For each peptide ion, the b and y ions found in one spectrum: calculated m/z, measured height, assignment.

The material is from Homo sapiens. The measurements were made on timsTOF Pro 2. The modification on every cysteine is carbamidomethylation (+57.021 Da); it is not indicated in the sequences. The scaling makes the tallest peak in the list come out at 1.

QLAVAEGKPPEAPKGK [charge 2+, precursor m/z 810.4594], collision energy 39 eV
- 313.187   0.613 (b3)
- 332.229   0.454 (y3)
- 412.255   1.000 (b4)
- 429.282   0.344 (y4)
- 483.293   0.356 (b5)
- 612.335   0.577 (b6)
- 669.357   0.509 (b7)
- 726.414   0.570 (y7)
- 797.452   0.546 (b8)
- 823.467   0.577 (y8)
- 1008.584   0.460 (y10)
- 1120.600   0.362 (b11)
- 1137.626   0.558 (y11)
- 1191.637   0.270 (b12)
- 1208.663   0.491 (y12)
- 1307.732   0.061 (y13)

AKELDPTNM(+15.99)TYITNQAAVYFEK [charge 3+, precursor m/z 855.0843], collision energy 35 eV
- 423.224   0.506 (y3)
- 442.266   0.769 (b4)
- 478.248   0.587 (y8²⁺)
- 557.293   0.631 (b5)
- 585.793   1.000 (y10²⁺)
- 586.287   0.369 (y4)
- 640.795   0.756 (b11²⁺)
- 642.335   0.281 (y11²⁺)
- 685.356   0.387 (y5)
- 697.337   0.675 (b12²⁺)
- 723.867   0.844 (y12²⁺)
- 747.861   0.975 (b13²⁺)
- 755.393   0.531 (b7)
- 756.393   0.900 (y6)
- 827.430   0.569 (y7)
- 868.912   0.650 (b15²⁺)
- 869.436   0.312 (b8)
- 904.430   0.969 (b16²⁺)
- 904.930   0.706 (y15²⁺)
- 939.949   0.719 (b17²⁺)
- 955.488   0.356 (y8)
- 989.483   0.413 (b18²⁺)
- 1003.980   0.131 (y17²⁺)
- 1016.472   0.419 (b9)
- 1061.494   0.394 (y18²⁺)
- 1069.531   0.506 (y9)
- 1117.519   0.331 (b10)
- 1144.549   0.587 (b20²⁺)
- 1170.579   0.144 (y10)
- 1280.583   0.519 (b11)
- 1283.663   0.438 (y11)
- 1446.726   0.494 (y12)
- 1494.714   0.244 (b13)

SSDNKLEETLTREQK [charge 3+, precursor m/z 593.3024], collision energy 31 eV
- 331.185   0.783 (y5²⁺)
- 438.251   0.488 (y7²⁺)
- 532.236   0.235 (b5)
- 560.315   0.367 (y4)
- 567.293   0.380 (y9²⁺)
- 623.836   1.000 (y10²⁺)
- 645.320   0.621 (b6)
- 661.363   0.650 (y5)
- 687.883   0.759 (y11²⁺)
- 744.904   0.765 (y12²⁺)
- 752.368   0.958 (b13²⁺)
- 774.363   0.542 (b7)
- 845.934   0.512 (y14²⁺)
- 903.405   0.410 (b8)
- 1004.537   0.422 (y8)
- 1133.580   0.289 (y9)
- 1503.729   0.253 (b13)

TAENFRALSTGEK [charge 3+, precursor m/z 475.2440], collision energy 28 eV
- 276.155   0.035 (y2)
- 302.135   0.043 (b3)
- 333.177   0.118 (y3)
- 353.193   0.036 (y7²⁺)
- 360.177   0.041 (b6²⁺)
- 395.696   0.029 (b7²⁺)
- 416.178   0.017 (b4)
- 431.243   0.052 (y8²⁺)
- 434.225   0.096 (y4)
- 504.777   0.143 (y9²⁺)
- 521.257   0.222 (y5)
- 561.799   0.389 (y10²⁺)
- 626.320   1.000 (y11²⁺)
- 634.341   0.042 (y6)
- 639.310   0.019 (b12²⁺)
- 661.839   1.000 (y12²⁺)
- 705.378   0.210 (y7)
- 719.347   0.011 (b6)
- 790.384   0.038 (b7)
- 861.479   0.052 (y8)
- 903.468   0.020 (b8)
- 990.500   0.082 (b9)
- 1008.547   0.038 (y9)
- 1122.590   0.034 (y10)
- 1148.569   0.022 (b11)
- 1251.633   0.010 (y11)

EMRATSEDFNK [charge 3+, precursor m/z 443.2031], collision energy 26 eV
- 261.156   0.467 (y2)
- 408.224   0.307 (y3)
- 523.251   0.422 (y4)
- 534.259   0.219 (y9²⁺)
- 589.276   0.256 (b5)
- 599.780   0.682 (y10²⁺)
- 652.294   0.274 (y5)
- 676.308   1.000 (b6)
- 739.326   0.278 (y6)

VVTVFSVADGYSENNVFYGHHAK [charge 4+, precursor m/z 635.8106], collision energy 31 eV
- 355.209   0.376 (y3)
- 492.268   0.376 (y4)
- 536.770   0.931 (y9²⁺)
- 546.329   1.000 (b5)
- 549.289   0.540 (y5)
- 593.791   0.730 (y10²⁺)
- 633.361   0.286 (b6)
- 658.313   0.519 (y11²⁺)
- 701.829   0.635 (y12²⁺)
- 712.353   0.376 (y6)
- 783.360   0.767 (y13²⁺)
- 811.871   0.720 (y14²⁺)
- 859.421   0.481 (y7)
- 869.384   0.577 (y15²⁺)
- 904.903   0.466 (y16²⁺)
- 954.437   0.593 (y17²⁺)
- 958.489   0.275 (y8)
- 975.515   0.317 (b10)
- 997.953   0.587 (y18²⁺)
- 1071.487   0.720 (y19²⁺)
- 1072.532   0.587 (y9)
- 1186.575   0.381 (y10)
- 1315.618   0.349 (y11)

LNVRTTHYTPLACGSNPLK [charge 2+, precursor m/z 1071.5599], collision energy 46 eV
- 357.250   0.945 (y3)
- 471.293   1.000 (y4)
- 685.399   0.659 (b6)
- 775.377   0.505 (y7)
- 1056.551   0.989 (y10)

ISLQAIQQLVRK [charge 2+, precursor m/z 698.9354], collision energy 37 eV
- 303.214   0.826 (y2)
- 402.282   0.621 (y3)
- 442.266   0.758 (b4)
- 513.303   0.720 (b5)
- 515.366   0.348 (y4)
- 626.387   1.000 (b6)
- 643.425   0.705 (y5)
- 771.484   0.371 (y6)
- 882.504   0.636 (b8)
- 884.568   0.712 (y7)
- 955.605   0.705 (y8)
- 995.588   0.659 (b9)
- 1083.663   0.636 (y9)
- 1094.657   0.136 (b10)
- 1196.747   0.364 (y10)
- 1283.779   0.151 (y11)

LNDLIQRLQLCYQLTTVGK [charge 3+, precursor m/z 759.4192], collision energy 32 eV
- 343.161   0.628 (b3)
- 427.248   0.664 (b7²⁺)
- 455.256   0.416 (y8²⁺)
- 456.245   0.511 (b4)
- 483.790   0.920 (b8²⁺)
- 505.298   0.723 (y5)
- 547.819   0.708 (b9²⁺)
- 569.329   0.978 (b5)
- 604.362   0.489 (b10²⁺)
- 618.382   0.562 (y6)
- 684.377   0.854 (b11²⁺)
- 712.384   0.664 (y12²⁺)
- 746.441   0.270 (y7)
- 765.909   0.460 (b12²⁺)
- 790.435   0.832 (y13²⁺)
- 829.938   0.474 (b13²⁺)
- 853.489   0.453 (b7)
- 854.464   0.788 (y14²⁺)
- 886.480   0.496 (b14²⁺)
- 909.504   0.460 (y8)
- 911.006   1.000 (y15²⁺)
- 937.004   0.956 (b15²⁺)
- 966.573   0.584 (b8)
- 967.548   0.693 (y16²⁺)
- 1025.062   0.795 (y17²⁺)
- 1069.535   0.482 (y9)
- 1082.083   0.679 (y18²⁺)
- 1094.632   0.759 (b9)
- 1182.619   0.263 (y10)
- 1207.716   0.679 (b10)

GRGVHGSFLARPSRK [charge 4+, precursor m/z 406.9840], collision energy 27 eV
- 271.151   0.366 (b3)
- 303.214   0.436 (y2)
- 322.204   0.808 (y5²⁺)
- 326.170   1.000 (b7²⁺)
- 370.220   0.878 (b4)
- 399.704   0.215 (b8²⁺)
- 487.299   0.715 (y4)
- 507.279   0.558 (b5)
- 531.314   0.913 (y9²⁺)
- 559.825   0.872 (y10²⁺)
- 564.300   0.744 (b6)
- 628.355   0.506 (y11²⁺)
- 651.332   0.413 (b7)
- 798.401   0.506 (b8)

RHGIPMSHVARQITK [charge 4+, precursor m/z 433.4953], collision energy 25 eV
- 248.160   0.369 (y2)
- 351.189   0.484 (b3)
- 408.259   0.520 (y7²⁺)
- 464.273   0.520 (b4)
- 476.788   0.626 (y8²⁺)
- 489.303   0.271 (y4)
- 520.304   0.444 (y9²⁺)
- 585.824   0.484 (y10²⁺)
- 634.351   1.000 (y11²⁺)
- 645.404   0.249 (y5)
- 685.865   0.547 (b12²⁺)
- 692.366   0.427 (b6)
- 716.441   0.733 (y6)
- 815.510   0.467 (y7)
- 952.569   0.098 (y8)
- 1015.525   0.320 (b9)
- 1170.641   0.098 (y10)

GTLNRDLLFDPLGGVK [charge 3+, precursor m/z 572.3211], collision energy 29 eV
- 272.160   0.562 (b3)
- 285.684   0.651 (y6²⁺)
- 303.203   0.349 (y3)
- 343.198   0.698 (y7²⁺)
- 473.274   0.260 (y9²⁺)
- 473.308   0.523 (y5)
- 542.305   0.307 (b5)
- 570.361   1.000 (y6)
- 573.301   0.528 (b10²⁺)
- 657.331   0.604 (b6)
- 678.370   0.505 (b12²⁺)
- 685.388   0.500 (y7)
- 722.401   0.693 (y13²⁺)
- 770.416   0.528 (b7)
- 778.943   0.401 (y14²⁺)
- 832.456   0.184 (y8)
- 883.500   0.288 (b8)
- 945.540   0.170 (y9)
- 1030.568   0.255 (b9)
- 1145.595   0.406 (b10)

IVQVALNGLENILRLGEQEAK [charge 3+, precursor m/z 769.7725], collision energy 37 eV
- 213.160   0.466 (b2)
- 218.150   0.358 (y2)
- 341.218   0.733 (b3)
- 347.193   0.208 (y3)
- 440.287   0.404 (b4)
- 465.754   0.234 (y8²⁺)
- 475.251   0.345 (y4)
- 511.324   0.625 (b5)
- 522.296   0.518 (y9²⁺)
- 624.408   0.215 (b6)
- 635.859   0.430 (y11²⁺)
- 661.315   0.277 (y6)
- 700.381   0.371 (y12²⁺)
- 738.451   0.225 (b7)
- 756.923   0.225 (y13²⁺)
- 767.459   0.309 (b14²⁺)
- 774.399   0.362 (y7)
- 785.433   0.287 (y14²⁺)
- 795.472   0.319 (b8)
- 842.455   1.000 (y15²⁺)
- 898.997   0.928 (y16²⁺)
- 930.500   0.655 (y8)
- 934.515   0.925 (y17²⁺)
- 984.050   0.977 (y18²⁺)
- 1037.599   0.124 (b10)
- 1043.584   0.316 (y9)
- 1045.584   0.166 (b19²⁺)
- 1048.079   0.821 (y19²⁺)
- 1097.613   0.437 (y20²⁺)
- 1156.668   0.160 (y10)
- 1270.711   0.121 (y11)
- 1399.754   0.127 (y12)
- 1569.859   0.150 (y14)